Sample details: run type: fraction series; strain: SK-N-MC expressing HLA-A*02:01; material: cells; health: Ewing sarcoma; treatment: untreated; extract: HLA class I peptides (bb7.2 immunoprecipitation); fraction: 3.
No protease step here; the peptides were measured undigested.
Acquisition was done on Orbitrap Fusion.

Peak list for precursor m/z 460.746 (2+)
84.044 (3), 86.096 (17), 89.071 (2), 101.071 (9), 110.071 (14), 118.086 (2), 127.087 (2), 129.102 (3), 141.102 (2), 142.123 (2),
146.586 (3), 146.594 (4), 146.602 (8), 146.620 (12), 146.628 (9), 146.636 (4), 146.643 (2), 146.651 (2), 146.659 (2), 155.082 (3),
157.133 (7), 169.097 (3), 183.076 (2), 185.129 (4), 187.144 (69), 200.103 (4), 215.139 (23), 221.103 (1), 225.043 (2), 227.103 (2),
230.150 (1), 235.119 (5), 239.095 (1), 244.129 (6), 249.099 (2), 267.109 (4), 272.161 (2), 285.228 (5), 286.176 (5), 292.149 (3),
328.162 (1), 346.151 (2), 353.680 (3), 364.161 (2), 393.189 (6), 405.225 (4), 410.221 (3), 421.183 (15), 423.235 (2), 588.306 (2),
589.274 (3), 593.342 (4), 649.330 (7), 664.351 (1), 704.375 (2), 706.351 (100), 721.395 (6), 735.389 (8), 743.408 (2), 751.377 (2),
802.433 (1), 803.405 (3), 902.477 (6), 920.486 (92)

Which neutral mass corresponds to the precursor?
M = (m/z − 1.00728) × 2 = 919.477 Da.

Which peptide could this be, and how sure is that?
TLGPEHPAV
Confidence: almost certain

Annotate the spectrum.
imm(E-H2O) 84.044, imm(L/I) 86.096, imm(H) 110.071, y1 118.086, int. GP-CO 127.087, int. PA-CO 141.102, int. GP 155.082, int. PA 169.097, a2 187.144, b2 215.139, int. PE 227.103, int. HP 235.119, int. EH-H2O 249.099, int. EH 267.109, b3 272.161, y3 286.176, int. PEH-H2O 346.151, y7++ 353.680, int. PEH 364.161, y4-H2O 405.225, y8++ 410.221, int. GPEH 421.183, y4 423.235, y6 649.330, y7 706.351, b8 803.405, parent 920.486

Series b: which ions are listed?
b2, b3 and b8.

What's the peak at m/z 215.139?
m/z 215.139 represents b2, namely the first 2 residues (TL), charge 1+.

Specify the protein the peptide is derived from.
Kinesin light chain 3 (KLC3, Q6P597), residues 282 to 290.

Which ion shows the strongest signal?
The annotation at m/z 706.351 is y7, which stands for the last 7 residues (GPEHPAV), charge 1+.